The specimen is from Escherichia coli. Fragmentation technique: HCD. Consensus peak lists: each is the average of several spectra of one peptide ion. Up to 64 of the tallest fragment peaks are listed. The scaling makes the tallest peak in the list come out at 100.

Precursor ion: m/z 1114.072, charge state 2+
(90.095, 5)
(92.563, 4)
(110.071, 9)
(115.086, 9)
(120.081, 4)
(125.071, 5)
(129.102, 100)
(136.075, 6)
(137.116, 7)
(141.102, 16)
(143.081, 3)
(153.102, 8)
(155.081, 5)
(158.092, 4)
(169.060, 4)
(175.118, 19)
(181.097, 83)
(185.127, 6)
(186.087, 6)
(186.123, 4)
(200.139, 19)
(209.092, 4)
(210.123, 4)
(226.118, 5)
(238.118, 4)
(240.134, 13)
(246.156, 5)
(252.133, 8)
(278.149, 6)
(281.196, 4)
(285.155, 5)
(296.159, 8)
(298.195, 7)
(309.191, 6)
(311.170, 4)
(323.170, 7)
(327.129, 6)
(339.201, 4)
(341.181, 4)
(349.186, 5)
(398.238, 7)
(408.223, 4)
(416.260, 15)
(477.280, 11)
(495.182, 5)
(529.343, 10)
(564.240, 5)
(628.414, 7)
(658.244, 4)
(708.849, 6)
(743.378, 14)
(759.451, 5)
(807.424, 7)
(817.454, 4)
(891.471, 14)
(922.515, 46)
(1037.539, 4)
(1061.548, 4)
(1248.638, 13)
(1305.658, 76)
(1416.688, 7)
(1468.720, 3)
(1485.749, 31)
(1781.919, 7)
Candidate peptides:
1. AAPTPAKPM(+57.02)GPNDYMVIGLAR [80%]
2. AAPTPAK(+57.02)PMGPNDYMVIGLAR [20%]
The doubt is over which residue is modified.
Taxon: Escherichia coli
Marked peaks, assuming the first:
y1 +R 175.118
y2 +A 246.156
y4 +GL 416.260
y5 +I 529.343
y6 +V 628.414
y7 +M 759.451
y9 +DY 1037.539
y11 +PN 1248.638
b2 +AA 143.081
b3 +P 240.134
b4 +T 341.181
y1-NH3 158.092
b2-H2O 125.071
b4-H2O 323.170
a2 115.086
internal PTP-H2O 278.149
internal PTP 296.159
internal PND 327.129
internal TPAK 398.238
Imm-Y 136.075